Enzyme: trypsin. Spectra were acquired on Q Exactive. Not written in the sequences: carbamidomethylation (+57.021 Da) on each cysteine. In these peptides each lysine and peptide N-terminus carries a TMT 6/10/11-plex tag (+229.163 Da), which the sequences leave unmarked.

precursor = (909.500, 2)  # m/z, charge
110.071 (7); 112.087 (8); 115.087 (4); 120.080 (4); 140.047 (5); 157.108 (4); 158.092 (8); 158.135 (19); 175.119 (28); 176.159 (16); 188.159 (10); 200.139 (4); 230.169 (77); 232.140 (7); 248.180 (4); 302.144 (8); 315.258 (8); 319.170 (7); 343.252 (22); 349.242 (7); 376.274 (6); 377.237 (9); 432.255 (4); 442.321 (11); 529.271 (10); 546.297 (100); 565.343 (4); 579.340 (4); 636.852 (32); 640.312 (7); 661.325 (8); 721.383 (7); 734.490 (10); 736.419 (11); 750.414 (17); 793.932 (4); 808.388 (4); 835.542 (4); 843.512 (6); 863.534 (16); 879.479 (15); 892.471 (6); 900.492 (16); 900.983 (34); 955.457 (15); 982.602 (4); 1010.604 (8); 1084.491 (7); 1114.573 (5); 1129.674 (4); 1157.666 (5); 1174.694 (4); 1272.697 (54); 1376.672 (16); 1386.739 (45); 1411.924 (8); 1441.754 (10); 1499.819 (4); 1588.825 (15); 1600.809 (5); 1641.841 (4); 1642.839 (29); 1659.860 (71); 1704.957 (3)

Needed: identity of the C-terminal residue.
R, that is, arginine.

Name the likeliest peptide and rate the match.
FKEFFDNLSGR [0.99]

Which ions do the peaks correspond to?
- imm. R-NH3, 112.087
- imm. F, 120.080
- y1-H2O, 157.108
- y1-NH3, 158.092
- y1, 175.119
- whole tag, 230.169
- y2, 232.140
- y3-NH3, 302.144
- y3, 319.170
- a1, 349.242
- b1, 377.237
- y4, 432.255
- y5-NH3, 529.271
- y5, 546.297
- b5++, 579.340
- b6++, 636.852
- y6, 661.325
- y10++, 721.383
- b2, 734.490
- b8++, 750.414
- b9++, 793.932
- y7, 808.388
- a3, 835.542
- b3, 863.534
- precursor-H2O++, 900.492
- precursor-NH3++, 900.983
- y8, 955.457
- a4, 982.602
- b4, 1010.604
- y9, 1084.491
- a5, 1129.674
- b5, 1157.666
- b6, 1272.697
- b7, 1386.739
- y10, 1441.754
- b8, 1499.819

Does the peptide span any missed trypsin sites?
The chain stayed uncut after K2, which makes 1.

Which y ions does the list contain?
y1, y2, y3, y4, y5, y6, y7, y8, y9 and y10.

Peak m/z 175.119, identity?
The ion y1 accounts for m/z 175.119: the last residue (R), charge 1+.